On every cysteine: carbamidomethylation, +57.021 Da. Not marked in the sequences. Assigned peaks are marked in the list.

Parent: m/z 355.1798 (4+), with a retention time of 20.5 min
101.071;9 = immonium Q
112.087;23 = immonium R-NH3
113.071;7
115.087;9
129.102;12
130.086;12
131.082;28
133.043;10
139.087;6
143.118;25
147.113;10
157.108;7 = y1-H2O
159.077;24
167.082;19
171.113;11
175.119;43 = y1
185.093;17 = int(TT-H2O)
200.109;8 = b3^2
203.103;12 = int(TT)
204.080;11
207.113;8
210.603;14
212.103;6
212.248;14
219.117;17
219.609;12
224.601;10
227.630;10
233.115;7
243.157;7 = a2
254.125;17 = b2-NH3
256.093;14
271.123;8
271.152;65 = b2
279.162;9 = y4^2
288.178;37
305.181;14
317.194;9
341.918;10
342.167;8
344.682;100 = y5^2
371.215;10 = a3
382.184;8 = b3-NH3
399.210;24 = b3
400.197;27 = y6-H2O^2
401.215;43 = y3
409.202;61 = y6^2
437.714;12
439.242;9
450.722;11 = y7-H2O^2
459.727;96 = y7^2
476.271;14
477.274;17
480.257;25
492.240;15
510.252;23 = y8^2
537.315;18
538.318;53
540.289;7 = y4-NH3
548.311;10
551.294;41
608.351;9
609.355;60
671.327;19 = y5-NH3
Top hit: RNQTTEMRPER (prob. 99%)
PTMs: none
Molecular formula: C55H96N22O20S
Calculated mass: 1416.6892 Da
Precursor mass error: +0.6 ppm
Neutral mass: 1416.690 Da

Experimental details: The sample derives from Homo sapiens. The digestion used trypsin. Fragmented by HCD.